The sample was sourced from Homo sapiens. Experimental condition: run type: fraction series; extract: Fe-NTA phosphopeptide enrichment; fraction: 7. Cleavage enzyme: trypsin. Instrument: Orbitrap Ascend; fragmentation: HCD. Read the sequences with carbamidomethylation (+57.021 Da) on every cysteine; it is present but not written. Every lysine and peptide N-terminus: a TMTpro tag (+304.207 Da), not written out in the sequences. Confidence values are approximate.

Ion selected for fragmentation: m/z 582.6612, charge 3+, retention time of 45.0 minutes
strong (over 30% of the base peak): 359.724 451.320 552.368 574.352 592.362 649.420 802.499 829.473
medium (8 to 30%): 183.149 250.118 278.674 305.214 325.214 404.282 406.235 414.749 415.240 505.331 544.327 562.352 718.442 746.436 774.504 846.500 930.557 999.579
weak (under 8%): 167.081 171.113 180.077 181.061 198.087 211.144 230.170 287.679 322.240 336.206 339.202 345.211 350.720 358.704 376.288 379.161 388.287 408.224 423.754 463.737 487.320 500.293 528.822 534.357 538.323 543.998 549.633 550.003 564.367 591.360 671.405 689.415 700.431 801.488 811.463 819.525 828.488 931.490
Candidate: VTSPLQS[Phospho]PTK 0.99
PTMs: phosphorylation on S7
Precursor mass error: -0.2 ppm
Intensity explained: 69%
Bond coverage: 9 of 9
Protein: Pleckstrin homology domain-containing family A member 7 (PLEKHA7, Q6IQ23)
Precursor neutral mass: 1744.962 Da
Peak assignments:
mz,ion
183.149,int. PL-CO
211.144,int. PL
305.214,cleaved tag
325.214,y3²⁺
339.202,int. PLQ
359.724,y4-H3PO4²⁺
376.288,a1
404.282,b1
423.754,y5-H3PO4²⁺
451.320,y1
463.737,y5-H2O²⁺
487.320,b2-H2O
505.331,b2
528.822,y7-H3PO4²⁺
534.357,y2-H2O
550.003,precursor-H3PO4³⁺
552.368,y2
564.367,a3
574.352,b3-H2O
592.362,b3
649.420,y3
671.405,b4-H2O
689.415,b4
718.442,y4-H3PO4
774.504,a5
802.499,b5
846.500,y5-H3PO4
930.557,b6
999.579,b7-H3PO4